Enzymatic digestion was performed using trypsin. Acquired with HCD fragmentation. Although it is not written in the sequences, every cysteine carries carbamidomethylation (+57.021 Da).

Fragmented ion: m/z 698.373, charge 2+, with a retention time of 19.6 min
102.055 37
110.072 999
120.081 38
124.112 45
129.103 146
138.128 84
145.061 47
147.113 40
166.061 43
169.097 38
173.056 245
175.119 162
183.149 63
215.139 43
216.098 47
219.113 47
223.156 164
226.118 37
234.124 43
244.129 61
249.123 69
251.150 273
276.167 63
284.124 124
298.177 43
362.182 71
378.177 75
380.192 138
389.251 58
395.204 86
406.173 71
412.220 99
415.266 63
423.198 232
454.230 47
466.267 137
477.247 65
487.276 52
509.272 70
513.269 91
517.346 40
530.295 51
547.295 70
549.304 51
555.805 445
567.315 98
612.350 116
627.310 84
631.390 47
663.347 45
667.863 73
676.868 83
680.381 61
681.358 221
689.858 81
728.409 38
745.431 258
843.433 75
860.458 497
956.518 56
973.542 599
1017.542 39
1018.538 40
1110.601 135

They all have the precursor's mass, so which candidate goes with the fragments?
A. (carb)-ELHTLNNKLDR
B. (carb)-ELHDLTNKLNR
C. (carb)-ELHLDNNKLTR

Best fit: C

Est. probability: 99%
Assigned peaks: 102.06 (imm. E), 110.07 (imm. H), 145.06 (a1), 173.06 (b1), 175.12 (y1), 215.14 (internal LT), 223.16 (internal LH-CO), 251.15 (internal LH), 276.17 (y2), 389.25 (y3), 395.20 (a3), 423.20 (b3), 487.28 (y8++), 517.35 (y4), 547.30 (y9-NH3++), 555.81 (y9++), 612.35 (y10++), 631.39 (y5), 689.86 (prec-NH3++), 728.41 (y6-NH3), 745.43 (y6), 843.43 (y7-NH3), 860.46 (y7), 956.52 (y8-NH3), 973.54 (y8), 1110.60 (y9)